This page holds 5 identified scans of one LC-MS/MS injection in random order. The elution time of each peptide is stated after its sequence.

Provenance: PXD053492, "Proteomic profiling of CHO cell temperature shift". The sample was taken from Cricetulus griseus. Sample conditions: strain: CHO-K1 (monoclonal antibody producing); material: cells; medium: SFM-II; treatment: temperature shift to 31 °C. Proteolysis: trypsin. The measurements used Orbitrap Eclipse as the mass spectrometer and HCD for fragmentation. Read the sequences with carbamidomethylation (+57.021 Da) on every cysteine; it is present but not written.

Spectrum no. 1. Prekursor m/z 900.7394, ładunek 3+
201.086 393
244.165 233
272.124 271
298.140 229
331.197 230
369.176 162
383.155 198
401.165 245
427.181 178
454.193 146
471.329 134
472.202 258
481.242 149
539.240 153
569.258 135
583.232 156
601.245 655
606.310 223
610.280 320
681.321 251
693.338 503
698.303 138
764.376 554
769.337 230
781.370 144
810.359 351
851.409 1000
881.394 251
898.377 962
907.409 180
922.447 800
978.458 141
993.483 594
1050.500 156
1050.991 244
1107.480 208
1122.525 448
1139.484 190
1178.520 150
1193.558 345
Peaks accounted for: 244.165 = y(2); 331.197 = y(3); 606.310 = y(6); 693.338 = y(7); 764.376 = y(8); 851.409 = y(9); 922.447 = y(10); 993.483 = y(11); 1122.525 = y(12); 1193.558 = y(13); 781.370 = y(17)++; 201.086 = b(2); 272.124 = b(3); 401.165 = b(4); 472.202 = b(5); 601.245 = b(6); 698.303 = b(7); 769.337 = b(8); 898.377 = b(9); 1139.484 = b(12); 383.155 = b(4)-H2O; 454.193 = b(5)-H2O; 583.232 = b(6)-H2O; 298.140 = internal AEP; 369.176 = internal AEPA; 427.181 = internal EAEP; 481.242 = internal PGSPAA; 569.258 = internal PAAEAE
Best match: EAAEAEPAEPGSPAAEAEAASASSTSSPK
Match probability: 0.99
Eluted at 62.4 min

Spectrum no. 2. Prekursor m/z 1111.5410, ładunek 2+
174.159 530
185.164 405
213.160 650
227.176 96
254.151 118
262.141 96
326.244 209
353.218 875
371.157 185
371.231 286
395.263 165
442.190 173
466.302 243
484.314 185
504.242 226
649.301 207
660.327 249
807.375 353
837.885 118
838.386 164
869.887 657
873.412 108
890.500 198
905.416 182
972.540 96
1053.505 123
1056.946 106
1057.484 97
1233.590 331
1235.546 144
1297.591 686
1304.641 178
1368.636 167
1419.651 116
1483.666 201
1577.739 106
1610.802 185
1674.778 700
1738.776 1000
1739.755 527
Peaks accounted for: 262.141 = y(2); 504.242 = y(4); 660.327 = y(6); 807.375 = y(7); 1053.505 = y(9); 1297.591 = y(11); 649.301 = y(11)++; 1368.636 = y(12); 1483.666 = y(13); 1738.776 = y(16); 869.887 = y(16)++; 905.416 = y(17)++; 213.160 = b(2); 326.244 = b(3); 484.314 = b(5); 1233.590 = y(11)-CH4SO; 1304.641 = y(12)-CH4SO; 1419.651 = y(13)-CH4SO; 1577.739 = y(15)-CH4SO; 1674.778 = y(16)-CH4SO; 873.412 = y(17)-CH4SO++; 395.263 = b(4)-H2O; 466.302 = b(5)-H2O; 185.164 = a(2); 227.176 = internal II; 371.157 = internal PSAD
Best match: VIISAPSADAPM[Oxidation]FVM[Oxidation]GVNQDK
Match probability: 0.99
Eluted at 108.1 min

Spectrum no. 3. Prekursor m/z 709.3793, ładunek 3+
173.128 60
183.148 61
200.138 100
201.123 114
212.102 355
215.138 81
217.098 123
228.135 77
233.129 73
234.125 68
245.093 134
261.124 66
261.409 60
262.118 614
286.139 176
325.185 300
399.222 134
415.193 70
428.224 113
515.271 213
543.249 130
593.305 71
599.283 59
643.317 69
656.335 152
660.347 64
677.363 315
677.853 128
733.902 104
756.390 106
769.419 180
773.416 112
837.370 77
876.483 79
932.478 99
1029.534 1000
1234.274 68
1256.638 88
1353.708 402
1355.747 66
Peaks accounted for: 428.224 = y(4); 543.249 = y(5); 656.335 = y(6); 769.419 = y(7); 932.478 = y(8); 1029.534 = y(9); 515.271 = y(9)++; 1353.708 = y(12); 677.363 = y(12)++; 733.902 = y(13)++; 262.118 = b(2); 773.416 = b(7); 245.093 = b(2)-NH3; 415.193 = b(4)-NH3; 756.390 = b(7)-NH3; 234.125 = a(2); 200.138 = internal NL-CO; 212.102 = internal PN; 228.135 = internal NL; 233.129 = internal PY-CO; 261.124 = internal PY; 286.139 = internal GLD; 325.185 = internal IPN; 399.222 = internal LGLD
Best match: FNLGLDIPNLPYLIDGSHK
Match probability: 0.99
Eluted at 126.7 min

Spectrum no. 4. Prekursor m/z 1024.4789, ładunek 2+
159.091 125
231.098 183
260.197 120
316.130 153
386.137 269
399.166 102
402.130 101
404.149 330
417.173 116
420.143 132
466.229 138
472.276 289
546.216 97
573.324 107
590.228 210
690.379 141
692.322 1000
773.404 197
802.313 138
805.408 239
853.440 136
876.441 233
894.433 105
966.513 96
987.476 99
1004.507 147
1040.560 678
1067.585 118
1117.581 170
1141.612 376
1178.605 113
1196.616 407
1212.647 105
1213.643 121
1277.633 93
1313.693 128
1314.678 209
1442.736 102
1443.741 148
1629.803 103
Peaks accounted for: 260.197 = y(2); 472.276 = y(4); 573.324 = y(5); 773.404 = y(7); 1040.560 = y(10); 1141.612 = y(11); 1212.647 = y(12); 1313.693 = y(13); 1442.736 = y(14); 420.143 = b(3); 402.130 = b(3)-H2O; 546.216 = internal TEWE; 159.091 = imm(W); 1213.643 = y(12) isotope; 1443.741 = y(14) isotope
Best match: [Acetyl]-M[Oxidation]TEWETATPAVAETPDIK
Match probability: 0.98
Eluted at 117.5 min

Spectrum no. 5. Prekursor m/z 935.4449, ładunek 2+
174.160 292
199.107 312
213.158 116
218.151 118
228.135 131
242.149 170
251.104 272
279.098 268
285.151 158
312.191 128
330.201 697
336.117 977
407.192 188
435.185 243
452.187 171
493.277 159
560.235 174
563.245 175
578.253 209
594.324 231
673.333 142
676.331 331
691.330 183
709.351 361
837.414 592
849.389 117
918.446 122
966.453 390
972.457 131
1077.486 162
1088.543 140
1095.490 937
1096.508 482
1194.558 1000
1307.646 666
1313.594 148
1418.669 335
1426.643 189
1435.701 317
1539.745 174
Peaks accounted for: 218.151 = y(2); 493.277 = y(4); 594.324 = y(5); 709.351 = y(6); 837.414 = y(8); 966.453 = y(9); 1095.490 = y(10); 1194.558 = y(11); 1307.646 = y(12); 1435.701 = y(13); 279.098 = b(2); 336.117 = b(3); 435.185 = b(4); 563.245 = b(5); 676.331 = b(6); 691.330 = y(6)-H2O; 1077.486 = y(10)-H2O; 1418.669 = y(13)-NH3; 251.104 = a(2); 407.192 = a(4); 213.158 = internal LV; 228.135 = internal VQ; 242.149 = internal QL
Best match: DYGVQLVEEGADTFQAK
Match probability: 0.99
Eluted at 102.8 min